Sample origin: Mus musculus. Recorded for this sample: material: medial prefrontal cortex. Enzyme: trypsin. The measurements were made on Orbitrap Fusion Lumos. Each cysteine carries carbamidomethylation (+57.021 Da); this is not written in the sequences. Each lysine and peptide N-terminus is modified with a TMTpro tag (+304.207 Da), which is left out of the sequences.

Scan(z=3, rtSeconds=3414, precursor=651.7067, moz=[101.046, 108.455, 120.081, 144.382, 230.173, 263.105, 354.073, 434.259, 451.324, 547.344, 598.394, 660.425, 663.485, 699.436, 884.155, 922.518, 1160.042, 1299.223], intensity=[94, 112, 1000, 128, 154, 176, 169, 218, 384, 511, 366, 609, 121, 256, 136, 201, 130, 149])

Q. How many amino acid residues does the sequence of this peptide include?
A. Peptide length = 11 residues.

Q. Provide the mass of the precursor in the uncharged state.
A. Computed: 1952.098 Da. Method: (m/z − 1.00728) × 3.

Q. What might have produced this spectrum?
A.
1. ELIFDANFTFK (prob. 99%)

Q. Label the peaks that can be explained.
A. 451.324 = y(1), 598.394 = y(2), 699.436 = y(3), 434.259 = b(1), 547.344 = b(2), 660.425 = b(3), 922.518 = b(5), 263.105 = int. FD, 120.081 = immonium F

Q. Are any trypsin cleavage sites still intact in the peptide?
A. No, none.